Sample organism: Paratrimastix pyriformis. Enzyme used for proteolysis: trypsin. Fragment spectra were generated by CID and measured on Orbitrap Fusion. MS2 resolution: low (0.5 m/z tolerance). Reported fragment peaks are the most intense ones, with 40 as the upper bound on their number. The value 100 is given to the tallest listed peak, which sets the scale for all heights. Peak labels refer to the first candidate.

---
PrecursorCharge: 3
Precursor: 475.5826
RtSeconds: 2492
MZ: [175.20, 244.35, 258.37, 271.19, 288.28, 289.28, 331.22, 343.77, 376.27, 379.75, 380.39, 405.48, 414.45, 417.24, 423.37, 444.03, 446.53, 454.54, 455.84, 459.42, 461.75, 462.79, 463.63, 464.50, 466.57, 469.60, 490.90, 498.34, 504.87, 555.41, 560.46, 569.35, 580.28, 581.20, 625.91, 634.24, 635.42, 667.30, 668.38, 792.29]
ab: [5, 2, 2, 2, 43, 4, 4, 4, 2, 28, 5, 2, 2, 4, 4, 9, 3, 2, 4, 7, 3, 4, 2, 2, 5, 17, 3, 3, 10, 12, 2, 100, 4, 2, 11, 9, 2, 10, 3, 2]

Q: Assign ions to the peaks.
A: 569.35 -> b7++ | 288.28 -> y2 | 379.75 -> b4++ | 469.60 -> prec-H2O+++ | 625.91 -> b8++ | 504.87 -> b6++ | 667.30 -> y5 | 175.20 -> y1 | 423.37 -> b5++ | 580.28 -> y4 | 455.84 -> y7++ | 417.24 -> y3 | 668.38 -> y5 isotope | 498.34 -> b2-NH3 | 271.19 -> y2-NH3 | 581.20 -> y4 isotope

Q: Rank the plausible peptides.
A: (tmt)-REQDSYELR, probability 0.99